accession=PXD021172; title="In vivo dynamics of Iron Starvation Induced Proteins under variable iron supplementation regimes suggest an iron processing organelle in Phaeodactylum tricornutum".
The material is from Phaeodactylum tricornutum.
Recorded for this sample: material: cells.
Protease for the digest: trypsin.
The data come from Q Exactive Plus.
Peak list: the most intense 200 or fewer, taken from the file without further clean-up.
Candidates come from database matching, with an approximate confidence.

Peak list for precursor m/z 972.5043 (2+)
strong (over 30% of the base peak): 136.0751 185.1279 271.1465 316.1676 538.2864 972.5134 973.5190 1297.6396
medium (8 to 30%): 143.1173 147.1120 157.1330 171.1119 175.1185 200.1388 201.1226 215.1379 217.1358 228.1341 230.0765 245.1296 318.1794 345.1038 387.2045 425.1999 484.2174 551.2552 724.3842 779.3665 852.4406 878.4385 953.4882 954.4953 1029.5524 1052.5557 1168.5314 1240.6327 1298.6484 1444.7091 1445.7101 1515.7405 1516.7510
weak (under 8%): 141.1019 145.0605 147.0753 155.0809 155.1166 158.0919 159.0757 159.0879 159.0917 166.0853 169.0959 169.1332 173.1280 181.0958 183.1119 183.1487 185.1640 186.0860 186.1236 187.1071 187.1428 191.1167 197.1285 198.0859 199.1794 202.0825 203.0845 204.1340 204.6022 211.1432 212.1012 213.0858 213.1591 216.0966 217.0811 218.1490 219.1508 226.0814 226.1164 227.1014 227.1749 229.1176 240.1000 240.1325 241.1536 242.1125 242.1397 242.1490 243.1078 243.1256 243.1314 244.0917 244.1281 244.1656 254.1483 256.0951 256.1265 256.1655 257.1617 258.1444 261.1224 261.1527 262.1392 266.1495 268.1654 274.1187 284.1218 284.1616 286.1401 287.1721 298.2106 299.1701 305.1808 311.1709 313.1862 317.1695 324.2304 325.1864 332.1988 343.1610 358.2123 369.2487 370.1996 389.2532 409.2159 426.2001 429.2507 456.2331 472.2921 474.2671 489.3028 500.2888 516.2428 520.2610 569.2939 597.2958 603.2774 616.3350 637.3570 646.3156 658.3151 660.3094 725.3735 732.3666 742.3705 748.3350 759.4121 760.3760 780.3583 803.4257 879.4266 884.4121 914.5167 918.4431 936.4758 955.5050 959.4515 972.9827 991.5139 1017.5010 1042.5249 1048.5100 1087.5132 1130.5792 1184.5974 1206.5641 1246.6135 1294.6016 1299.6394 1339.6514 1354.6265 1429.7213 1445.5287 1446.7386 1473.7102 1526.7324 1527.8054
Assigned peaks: [(147.1120, "y1"), (262.1392, "y2"), (425.1999, "y3"), (538.2864, "y4"), (637.3570, "y5"), (724.3842, "y6"), (852.4406, "y7"), (953.4882, "y8"), (1052.5557, "y9"), (1240.6327, "y11"), (1297.6396, "y12"), (1444.7091, "y13"), (1515.7405, "y14"), (185.1279, "b2"), (316.1676, "b3"), (429.2507, "b4"), (500.2888, "b5"), (991.5139, "b10"), (244.1281, "y2-H2O"), (157.1330, "a2"), (472.2921, "a5"), (387.2045, "int. AMLA"), (136.0751, "Imm-Y"), (317.1695, "b3 isotope"), (426.2001, "y3 isotope"), (954.4953, "y8 isotope"), (955.5050, "y8 2nd isotope"), (1298.6484, "y12 isotope"), (1445.7101, "y13 isotope"), (1516.7510, "y14 isotope")]
ID: LAMLAFGGMVTQSVLYDK
ID confidence: 99%
Runners-up: none
PTMs: none
Chemical formula: C88H142N20O25S2
Monoisotopic mass: 1942.9896 Da
Error: +2.3 ppm
Intensity explained: 33%
Bonds covered: 15 of 17
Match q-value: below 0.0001
Species: Phaeodactylum tricornutum
Precursor neutral mass: 1942.994 Da